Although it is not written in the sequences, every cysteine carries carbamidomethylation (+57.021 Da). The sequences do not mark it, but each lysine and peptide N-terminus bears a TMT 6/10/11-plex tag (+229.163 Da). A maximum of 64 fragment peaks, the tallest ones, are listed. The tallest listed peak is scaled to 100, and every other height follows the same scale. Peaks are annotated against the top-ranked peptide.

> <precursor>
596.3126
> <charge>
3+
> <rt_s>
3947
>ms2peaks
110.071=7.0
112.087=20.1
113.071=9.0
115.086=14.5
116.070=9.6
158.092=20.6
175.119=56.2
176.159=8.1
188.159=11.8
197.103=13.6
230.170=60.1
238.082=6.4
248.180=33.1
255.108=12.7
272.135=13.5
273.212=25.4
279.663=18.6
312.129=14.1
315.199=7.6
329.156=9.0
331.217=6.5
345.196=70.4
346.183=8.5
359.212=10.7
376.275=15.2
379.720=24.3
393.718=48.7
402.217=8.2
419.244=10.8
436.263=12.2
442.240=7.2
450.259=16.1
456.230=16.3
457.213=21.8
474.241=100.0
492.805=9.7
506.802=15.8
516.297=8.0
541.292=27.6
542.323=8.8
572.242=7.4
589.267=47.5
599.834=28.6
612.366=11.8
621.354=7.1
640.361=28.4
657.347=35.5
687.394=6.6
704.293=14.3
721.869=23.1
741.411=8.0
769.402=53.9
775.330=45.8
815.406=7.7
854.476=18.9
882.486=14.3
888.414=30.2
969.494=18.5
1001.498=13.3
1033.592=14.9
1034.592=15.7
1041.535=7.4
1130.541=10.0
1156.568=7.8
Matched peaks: y4 at 474.241 | b1 at 345.196 | intact tag at 230.170 | y1 at 175.119 | b5-NH3 at 769.402 | b5²⁺ at 393.718 | y5 at 589.267 | y7 at 775.330 | b10²⁺ at 657.347 | y8 at 888.414 | b9²⁺ at 599.834 | b4-NH3 at 640.361 | b3-NH3 at 541.292 | y13²⁺ at 721.869 | y4-NH3 at 457.213 | y1-NH3 at 158.092 | Imm-R-NH3 at 112.087 | b3²⁺ at 279.663 | y4-H2O at 456.230 | b6²⁺ at 450.259 | b7²⁺ at 506.802 | b6-NH3 at 882.486 | y6 at 704.293 | y2-NH3 at 272.135 | y9 at 1001.498 | y10 at 1130.541 | y3-NH3 at 329.156 | b8²⁺ at 542.323 | y3 at 346.183 | b2 at 402.217 | y5-NH3 at 572.242 | internal-GRVE at 442.240
Peptide: N[+0.9840]GRVEIIAN[+0.9840]DQGNR
Estimated confidence: very high, 99%
Mass error: -0.7 ppm
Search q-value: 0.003

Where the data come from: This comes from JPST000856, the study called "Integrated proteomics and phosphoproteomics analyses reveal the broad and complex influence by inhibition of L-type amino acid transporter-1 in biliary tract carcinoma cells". Species of origin: Homo sapiens. Recorded for this sample: strain: KKU-213; material: biliary tract cancer cells; extract: whole proteome. The proteins had been digested by trypsin. What were the spectra measured on? Q Exactive.